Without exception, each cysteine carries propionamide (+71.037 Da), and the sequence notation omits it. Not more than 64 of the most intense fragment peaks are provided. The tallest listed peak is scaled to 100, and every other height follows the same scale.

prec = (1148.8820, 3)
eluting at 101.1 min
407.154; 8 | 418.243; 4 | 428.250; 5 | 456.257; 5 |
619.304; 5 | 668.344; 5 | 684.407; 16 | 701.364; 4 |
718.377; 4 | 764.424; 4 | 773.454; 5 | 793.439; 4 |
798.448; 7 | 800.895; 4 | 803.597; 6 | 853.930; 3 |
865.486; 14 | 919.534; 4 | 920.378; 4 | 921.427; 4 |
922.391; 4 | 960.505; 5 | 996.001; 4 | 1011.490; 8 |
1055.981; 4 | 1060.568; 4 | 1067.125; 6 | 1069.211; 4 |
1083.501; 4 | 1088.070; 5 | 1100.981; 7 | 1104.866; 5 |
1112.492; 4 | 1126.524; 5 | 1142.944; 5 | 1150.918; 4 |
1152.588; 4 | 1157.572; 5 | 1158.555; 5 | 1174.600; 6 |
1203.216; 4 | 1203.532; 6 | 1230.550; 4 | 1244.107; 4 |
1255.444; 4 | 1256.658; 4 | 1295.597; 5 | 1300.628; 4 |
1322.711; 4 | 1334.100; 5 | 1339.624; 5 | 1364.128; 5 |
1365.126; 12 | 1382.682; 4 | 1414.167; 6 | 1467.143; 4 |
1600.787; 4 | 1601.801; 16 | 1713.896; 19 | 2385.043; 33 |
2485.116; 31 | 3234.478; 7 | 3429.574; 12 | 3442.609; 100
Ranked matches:
1. LVNEYVELVNAACNFEPHESFFSLFSDPR [60%]
Measured neutral mass: 3443.624 Da
Identified fragments:
619.304  b5
718.377  b6
921.427  y15^2+
960.505  b8
1100.981  y18^2+
1230.550  b21-17^2+
1364.128  y23^2+
2485.116  y21

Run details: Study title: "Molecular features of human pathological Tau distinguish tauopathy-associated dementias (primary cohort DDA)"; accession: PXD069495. Taxon: Homo sapiens. Sample conditions: material: cerebral cortex; clinical group: Alzheimer disease; extract: sarkosyl-insoluble fraction. Peptides were generated by digestion with trypsin. Measured on timsTOF Pro.